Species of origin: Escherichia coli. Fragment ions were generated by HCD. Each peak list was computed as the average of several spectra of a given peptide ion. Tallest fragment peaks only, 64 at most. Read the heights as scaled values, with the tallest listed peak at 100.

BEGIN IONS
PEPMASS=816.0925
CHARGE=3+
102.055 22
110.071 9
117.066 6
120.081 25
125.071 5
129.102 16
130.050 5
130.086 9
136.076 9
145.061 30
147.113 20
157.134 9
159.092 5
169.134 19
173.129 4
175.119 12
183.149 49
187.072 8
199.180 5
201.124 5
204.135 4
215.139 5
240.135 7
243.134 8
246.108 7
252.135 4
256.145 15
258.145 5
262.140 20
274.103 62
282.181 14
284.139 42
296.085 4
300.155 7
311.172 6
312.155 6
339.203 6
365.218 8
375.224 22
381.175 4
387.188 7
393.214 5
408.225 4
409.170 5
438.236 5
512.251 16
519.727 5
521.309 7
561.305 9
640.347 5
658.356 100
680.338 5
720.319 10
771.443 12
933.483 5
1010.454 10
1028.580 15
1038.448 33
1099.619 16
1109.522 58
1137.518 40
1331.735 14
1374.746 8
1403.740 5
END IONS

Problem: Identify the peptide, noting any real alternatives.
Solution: SGELPVDNFGVPLAGSLIPWIDK plus a sodium ion in place of a proton (+21.982 Da), site not determined
Posterior probability: 99%

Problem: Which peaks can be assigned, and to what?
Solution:
102.055 → immonium E
117.066 → a2
120.081 → immonium F
129.102 → y1-H2O
130.086 → y1-NH3
145.061 → b2
147.113 → y1
159.092 → immonium W
173.129 → internal SL-CO
187.072 → internal GE
201.124 → internal SL
215.139 → internal EL-CO
240.135 → internal GSL-H2O
243.134 → internal EL
246.108 → a3
256.145 → internal PW-CO
258.145 → internal GSL
262.140 → y2
274.103 → b3
282.181 → internal PLA
284.139 → internal PW
300.155 → internal GEL
339.203 → internal PLAG
375.224 → y3
387.188 → b4
512.251 → internal PWID
561.305 → y4
640.347 → y5-H2O
658.356 → y5
720.319 → b7
771.443 → y6
1010.454 → a10
1028.580 → y9
1038.448 → b10
1099.619 → y10
1109.522 → a11
1137.518 → b11

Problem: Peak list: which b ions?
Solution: b2, b3, b4, b7, b10 and b11.